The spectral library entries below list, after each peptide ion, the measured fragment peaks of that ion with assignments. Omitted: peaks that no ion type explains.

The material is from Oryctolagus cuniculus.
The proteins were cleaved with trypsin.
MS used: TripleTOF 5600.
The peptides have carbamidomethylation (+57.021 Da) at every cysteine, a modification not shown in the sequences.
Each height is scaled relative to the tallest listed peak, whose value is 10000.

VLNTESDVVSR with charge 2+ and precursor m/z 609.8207
[185.165,4314] (a2)
[213.161,1824] (b2)
[245.126,1409] (y2-17)
[262.150,1006] (y2)
[332.108,1208] (ESD internal)
[361.222,1610] (y3)
[460.289,4600] (y4)
[558.281,1077] (y5-17)
[575.315,1610] (y5)
[644.335,805] (b6)
[662.346,8457] (y6)
[791.396,4141] (y7)
[892.435,6353] (y8)
[988.471,1208] (y9-18)
[989.464,2832] (y9-17)
[1006.486,10000] (y9)
[1119.550,1018] (y10)
Estimated confidence: 99%

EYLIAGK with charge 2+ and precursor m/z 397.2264
[129.102,859] (y1-18)
[130.089,839] (y1-17)
[136.076,2605] (Y immonium)
[147.111,1820] (y1)
[186.122,1125] (y2-18)
[187.110,573] (y2-17)
[199.181,2113] (LI-28 internal)
[204.135,4868] (y2)
[227.175,1125] (LI internal)
[265.121,4050] (a2)
[275.170,10000] (y3)
[293.114,1003] (b2)
[388.181,1125] (b3-18)
[388.253,5269] (y4)
[501.340,4111] (y5)
Estimated confidence: 99%

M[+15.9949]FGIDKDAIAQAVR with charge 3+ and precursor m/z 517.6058
[120.082,2208] (F immonium)
[143.119,1387] (GI-28 internal)
[158.093,1143] (y1-17)
[171.114,663] (GI internal)
[175.120,1937] (y1)
[257.164,1437] (y2-17)
[267.115,2012] (a2)
[271.139,1855] (AQA internal)
[274.187,869] (y2)
[295.111,948] (b2)
[345.223,1918] (y3)
[352.129,804] (b3)
[430.193,861] (DKDA internal)
[456.257,1315] (y4-17)
[473.282,4705] (y4)
[527.301,858] (y5-17)
[544.317,10000] (y5)
[628.854,745] (y12^2)
[657.406,3025] (y6)
[728.444,3379] (y7)
[843.476,3325] (y8)
[894.411,948] (b8)
[1086.590,859] (y10)
Estimated confidence: 99%

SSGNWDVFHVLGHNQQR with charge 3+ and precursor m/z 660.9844
[110.072,3135] (H immonium)
[120.081,980] (F immonium)
[147.076,1307] (a2)
[157.061,1052] (b2-18)
[159.093,2017] (W immonium)
[214.084,1255] (b3-18)
[252.107,762] (HN internal)
[257.138,765] (FH-28 internal)
[285.135,1747] (FH internal)
[302.114,1362] (WD internal)
[384.203,2086] (VFH internal)
[431.235,1031] (y3)
[499.231,1116] (DVFH internal)
[528.249,1005] (y4-17)
[544.792,864] (y9^2)
[545.278,2075] (y4)
[682.339,1803] (y5)
[722.333,1077] (y6-17)
[739.354,5557] (y6)
[835.411,734] (y7-17)
[852.436,10000] (y7)
[934.486,655] (y8-17)
[951.511,6177] (y8)
[1088.574,2693] (y9)
[1235.637,2411] (y10)
[1449.725,1042] (y12)
[1635.806,668] (y13)
[1806.878,598] (y15)
Estimated confidence: 99%

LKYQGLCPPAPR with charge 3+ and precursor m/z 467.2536
[133.044,1628] (C(cam) immonium)
[136.076,1141] (Y immonium)
[175.122,600] (y1)
[195.113,540] (PP internal)
[255.146,2610] (y2-17)
[269.163,788] (y5^2)
[272.172,1387] (y2)
[292.130,1013] (YQ internal)
[299.173,377] (QGL internal)
[331.143,263] (GLC internal)
[343.211,959] (y3)
[349.152,1223] (YQG internal)
[363.206,286] (PPAP internal)
[405.254,360] (b3)
[423.236,556] (y4-17)
[440.262,7476] (y4)
[441.263,632] (y4 13C)
[462.234,587] (YQGL internal)
[520.288,1039] (y5-17)
[537.315,10000] (y5)
[573.299,586] (b5-17)
[590.330,811] (b5)
[686.380,461] (b6-17)
[697.356,867] (y6)
[703.418,570] (b6)
[867.457,355] (y8)
Estimated confidence: 99%